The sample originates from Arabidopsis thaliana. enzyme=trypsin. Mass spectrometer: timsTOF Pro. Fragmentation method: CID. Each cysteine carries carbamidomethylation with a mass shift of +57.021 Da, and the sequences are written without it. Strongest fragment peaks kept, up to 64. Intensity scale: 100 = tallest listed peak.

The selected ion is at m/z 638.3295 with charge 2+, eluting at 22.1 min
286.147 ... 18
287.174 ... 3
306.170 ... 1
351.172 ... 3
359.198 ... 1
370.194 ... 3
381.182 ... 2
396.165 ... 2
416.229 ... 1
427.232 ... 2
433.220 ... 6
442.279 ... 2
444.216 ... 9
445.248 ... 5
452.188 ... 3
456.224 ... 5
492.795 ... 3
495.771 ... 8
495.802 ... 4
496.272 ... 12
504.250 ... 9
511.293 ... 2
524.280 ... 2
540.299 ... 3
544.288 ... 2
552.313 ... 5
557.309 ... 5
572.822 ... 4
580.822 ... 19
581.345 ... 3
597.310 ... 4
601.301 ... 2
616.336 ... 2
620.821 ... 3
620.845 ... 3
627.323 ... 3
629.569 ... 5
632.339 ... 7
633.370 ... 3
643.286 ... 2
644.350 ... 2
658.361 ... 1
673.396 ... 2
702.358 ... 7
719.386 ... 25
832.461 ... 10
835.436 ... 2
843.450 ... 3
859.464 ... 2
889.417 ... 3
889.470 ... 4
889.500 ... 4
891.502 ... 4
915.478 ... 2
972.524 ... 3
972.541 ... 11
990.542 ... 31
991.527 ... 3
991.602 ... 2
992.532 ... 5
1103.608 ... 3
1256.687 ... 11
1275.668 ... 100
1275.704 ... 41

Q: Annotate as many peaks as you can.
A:
  286.147 y2-H2O
  287.174 int(SKA)
  359.198 int(TGLS)
  444.216 b5
  445.248 y8(2+)
  495.771 y9(2+)
  504.250 y4
  552.313 y10(2+)
  557.309 b6
  580.822 y11(2+)
  632.339 y5
  702.358 y6-NH3
  719.386 y6
  832.461 y7
  843.450 b9
  889.470 y8
  972.524 y9-H2O
  990.542 y9
  1103.608 y10
  1275.668 prec

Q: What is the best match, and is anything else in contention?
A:
1. DGLTGLSKAEER, 0.99

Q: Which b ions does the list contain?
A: b5, b6 and b9.